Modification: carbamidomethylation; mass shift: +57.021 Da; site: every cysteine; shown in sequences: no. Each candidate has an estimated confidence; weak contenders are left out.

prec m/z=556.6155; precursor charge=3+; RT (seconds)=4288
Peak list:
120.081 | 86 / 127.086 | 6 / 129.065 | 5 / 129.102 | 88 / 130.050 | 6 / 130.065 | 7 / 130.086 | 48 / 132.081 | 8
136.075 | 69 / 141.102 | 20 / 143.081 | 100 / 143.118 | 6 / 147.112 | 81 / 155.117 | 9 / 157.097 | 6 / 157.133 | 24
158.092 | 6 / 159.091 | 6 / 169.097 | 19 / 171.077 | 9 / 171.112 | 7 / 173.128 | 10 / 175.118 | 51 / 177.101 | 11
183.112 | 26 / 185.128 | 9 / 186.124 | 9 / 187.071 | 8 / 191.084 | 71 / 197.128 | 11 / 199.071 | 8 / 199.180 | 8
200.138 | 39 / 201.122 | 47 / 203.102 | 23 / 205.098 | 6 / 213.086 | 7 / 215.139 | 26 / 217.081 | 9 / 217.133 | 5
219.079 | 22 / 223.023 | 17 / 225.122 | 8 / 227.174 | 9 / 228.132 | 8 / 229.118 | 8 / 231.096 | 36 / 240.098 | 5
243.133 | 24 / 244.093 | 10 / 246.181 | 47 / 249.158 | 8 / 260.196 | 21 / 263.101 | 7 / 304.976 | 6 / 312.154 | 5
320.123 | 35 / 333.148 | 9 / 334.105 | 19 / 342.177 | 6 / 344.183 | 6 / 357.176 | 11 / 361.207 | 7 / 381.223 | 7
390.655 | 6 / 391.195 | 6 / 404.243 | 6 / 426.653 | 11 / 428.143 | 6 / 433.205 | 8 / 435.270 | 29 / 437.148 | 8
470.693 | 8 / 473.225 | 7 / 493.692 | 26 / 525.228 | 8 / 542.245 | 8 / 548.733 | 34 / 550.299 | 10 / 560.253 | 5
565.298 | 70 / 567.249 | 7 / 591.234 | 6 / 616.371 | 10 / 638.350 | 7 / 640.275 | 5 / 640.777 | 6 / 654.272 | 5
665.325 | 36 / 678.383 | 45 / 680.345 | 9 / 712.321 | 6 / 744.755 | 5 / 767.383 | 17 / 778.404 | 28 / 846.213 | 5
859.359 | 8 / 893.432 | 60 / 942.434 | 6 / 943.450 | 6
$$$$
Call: TELESTSEIIGFDVK (confidence 0.99)
Molecular formula: C73H118N16O28 | Theoretical neutral mass: 1666.8301 Da | Share of listed intensity explained: 33% | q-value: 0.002 | Species: Mus musculus | Neutral mass: 1666.825 Da | Residues whose order the peaks leave open: T1-E2, T6-I9, G11-F12
Fragment ions: 120.081 imm. F, 129.102 y1-H2O, 130.086 y1-NH3, 147.112 y1, 203.102 a2, 213.086 b2-H2O, 231.096 b2, 246.181 y2, 320.123 internal GFD, 344.183 b3, 361.207 y3, 433.205 internal IGFD, 473.225 b4, 542.245 b5-H2O, 560.253 b5, 565.298 y5, 678.383 y6, 859.359 b8-H2O

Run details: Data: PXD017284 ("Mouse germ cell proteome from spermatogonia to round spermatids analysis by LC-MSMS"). Sample: Mus musculus. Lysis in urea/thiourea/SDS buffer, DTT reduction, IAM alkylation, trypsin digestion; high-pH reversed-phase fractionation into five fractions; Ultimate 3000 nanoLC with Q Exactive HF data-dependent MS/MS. Sample conditions: material: male germ cells; fraction: fraction 1. Proteolysis: trypsin. Spectra were acquired by HCD fragmentation; the instrument was Q Exactive HF.